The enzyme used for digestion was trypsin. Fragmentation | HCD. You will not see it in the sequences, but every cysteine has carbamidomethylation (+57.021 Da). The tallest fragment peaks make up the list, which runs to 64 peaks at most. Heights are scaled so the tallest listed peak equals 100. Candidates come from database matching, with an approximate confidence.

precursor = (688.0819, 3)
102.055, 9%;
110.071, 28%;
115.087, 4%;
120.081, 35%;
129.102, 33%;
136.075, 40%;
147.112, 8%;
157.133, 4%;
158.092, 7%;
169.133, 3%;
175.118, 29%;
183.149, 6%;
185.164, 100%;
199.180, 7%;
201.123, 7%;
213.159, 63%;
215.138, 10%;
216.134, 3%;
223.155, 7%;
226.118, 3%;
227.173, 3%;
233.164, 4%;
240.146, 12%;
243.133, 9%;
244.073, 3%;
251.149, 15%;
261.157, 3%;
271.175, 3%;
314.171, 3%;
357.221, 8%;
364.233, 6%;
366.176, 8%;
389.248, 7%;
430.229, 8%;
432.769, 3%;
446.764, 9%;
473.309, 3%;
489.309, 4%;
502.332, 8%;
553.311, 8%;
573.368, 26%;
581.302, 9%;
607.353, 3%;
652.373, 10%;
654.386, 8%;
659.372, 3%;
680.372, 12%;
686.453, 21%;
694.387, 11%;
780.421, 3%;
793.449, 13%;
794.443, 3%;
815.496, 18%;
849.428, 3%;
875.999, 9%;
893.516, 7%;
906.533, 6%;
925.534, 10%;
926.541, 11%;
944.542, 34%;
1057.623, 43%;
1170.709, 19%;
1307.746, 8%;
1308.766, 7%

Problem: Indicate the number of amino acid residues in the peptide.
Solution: A total of 18 residues.

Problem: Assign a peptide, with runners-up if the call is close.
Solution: VLVSKDLHLLEEIALTLR
Estimated confidence: secure, 99%

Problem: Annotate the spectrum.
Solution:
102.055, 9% imm. E;
110.071, 28% imm. H;
115.087, 4% ?;
120.081, 35% ?;
129.102, 33% ?;
136.075, 40% ?;
147.112, 8% ?;
157.133, 4% ?;
158.092, 7% y1-NH3;
169.133, 3% ?;
175.118, 29% y1;
183.149, 6% ?;
185.164, 100% a2;
199.180, 7% int. LL-CO;
201.123, 7% ?;
213.159, 63% b2;
215.138, 10% int. LT;
216.134, 3% int. SK;
223.155, 7% int. LH-CO;
226.118, 3% ?;
227.173, 3% int. LL;
233.164, 4% ?;
240.146, 12% ?;
243.133, 9% int. LE;
244.073, 3% ?;
251.149, 15% int. LH;
261.157, 3% ?;
271.175, 3% y2-NH3;
314.171, 3% int. EIA;
357.221, 8% ?;
364.233, 6% int. LHL;
366.176, 8% int. DLH;
389.248, 7% y3;
430.229, 8% int. VSKD;
432.769, 3% ?;
446.764, 9% b8++;
473.309, 3% ?;
489.309, 4% ?;
502.332, 8% y4;
553.311, 8% ?;
573.368, 26% y5;
581.302, 9% ?;
607.353, 3% ?;
652.373, 10% ?;
654.386, 8% y11++;
659.372, 3% ?;
680.372, 12% b12-NH3++;
686.453, 21% y6;
694.387, 11% ?;
780.421, 3% ?;
793.449, 13% ?;
794.443, 3% ?;
815.496, 18% y7;
849.428, 3% ?;
875.999, 9% y15++;
893.516, 7% ?;
906.533, 6% ?;
925.534, 10% y16++;
926.541, 11% y8-H2O;
944.542, 34% y8;
1057.623, 43% y9;
1170.709, 19% y10;
1307.746, 8% y11;
1308.766, 7% ?

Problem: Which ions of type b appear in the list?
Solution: b2 and b8.